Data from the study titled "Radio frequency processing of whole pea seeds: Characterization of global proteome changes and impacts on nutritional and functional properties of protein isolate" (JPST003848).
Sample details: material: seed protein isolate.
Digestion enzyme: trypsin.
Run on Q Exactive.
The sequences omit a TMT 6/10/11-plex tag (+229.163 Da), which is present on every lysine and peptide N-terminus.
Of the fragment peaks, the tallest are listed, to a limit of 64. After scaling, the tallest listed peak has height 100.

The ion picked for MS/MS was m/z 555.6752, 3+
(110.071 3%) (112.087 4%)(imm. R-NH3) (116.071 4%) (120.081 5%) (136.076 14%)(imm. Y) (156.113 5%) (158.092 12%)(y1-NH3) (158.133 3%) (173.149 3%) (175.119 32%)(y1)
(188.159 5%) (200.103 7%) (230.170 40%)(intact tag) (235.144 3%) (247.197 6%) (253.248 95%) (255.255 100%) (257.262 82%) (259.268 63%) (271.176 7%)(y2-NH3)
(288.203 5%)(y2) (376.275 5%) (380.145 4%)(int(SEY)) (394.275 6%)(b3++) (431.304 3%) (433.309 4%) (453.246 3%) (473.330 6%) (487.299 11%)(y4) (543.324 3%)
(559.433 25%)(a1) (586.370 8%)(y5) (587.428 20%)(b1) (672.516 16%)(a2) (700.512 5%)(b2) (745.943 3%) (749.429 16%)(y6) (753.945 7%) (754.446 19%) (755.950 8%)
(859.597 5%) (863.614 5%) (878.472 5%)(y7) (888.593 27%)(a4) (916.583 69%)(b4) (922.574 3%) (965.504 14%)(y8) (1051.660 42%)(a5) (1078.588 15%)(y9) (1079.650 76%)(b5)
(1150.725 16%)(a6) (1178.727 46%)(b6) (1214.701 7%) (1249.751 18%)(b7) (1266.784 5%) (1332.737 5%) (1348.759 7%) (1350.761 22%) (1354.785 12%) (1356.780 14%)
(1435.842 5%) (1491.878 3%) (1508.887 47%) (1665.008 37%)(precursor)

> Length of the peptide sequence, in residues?
10 residues.

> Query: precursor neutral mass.
Subtract 1.00728 from the m/z and multiply the result by 3: 1664.004 Da.

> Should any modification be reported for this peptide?
No modifications to list.

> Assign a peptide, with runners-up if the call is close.
KISEYVAQLR (confidence 99%)

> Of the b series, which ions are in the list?
b1, b2, b3, b4, b5, b6 and b7.

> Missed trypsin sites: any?
No cut occurred after K1, so the count is 1.